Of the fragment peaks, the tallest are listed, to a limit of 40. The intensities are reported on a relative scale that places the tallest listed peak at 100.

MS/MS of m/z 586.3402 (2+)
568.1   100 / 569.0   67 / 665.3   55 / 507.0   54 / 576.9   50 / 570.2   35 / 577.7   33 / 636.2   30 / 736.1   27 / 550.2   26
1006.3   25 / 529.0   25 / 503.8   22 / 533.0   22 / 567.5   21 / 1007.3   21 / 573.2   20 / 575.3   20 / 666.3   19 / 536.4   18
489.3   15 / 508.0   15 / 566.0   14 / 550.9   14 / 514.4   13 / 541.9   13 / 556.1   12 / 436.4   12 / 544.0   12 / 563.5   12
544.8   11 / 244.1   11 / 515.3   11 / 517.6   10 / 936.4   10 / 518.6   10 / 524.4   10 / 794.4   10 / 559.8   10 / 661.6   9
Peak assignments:
665.3	b6
507.0	y5
576.9	prec-H2O²⁺
636.2	y6
736.1	b7
1006.3	b10
666.3	b6 isotope
508.0	y5 isotope
Sequence: LVPLLEAAQAF (confidence 0.90)
Theoretical neutral mass: 1170.6649 Da; Precursor mass error: +0.8 ppm; Organism: Ceratopteris richardii; Neutral mass: 1170.666 Da

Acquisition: The sample was sourced from Ceratopteris richardii. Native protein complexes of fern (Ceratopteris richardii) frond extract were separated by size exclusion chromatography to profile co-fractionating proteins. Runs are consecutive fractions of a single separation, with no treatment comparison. The digesting enzyme was trypsin. Data acquired on Orbitrap Fusion. Fragments were measured at unit resolution, so match them within 0.5 m/z.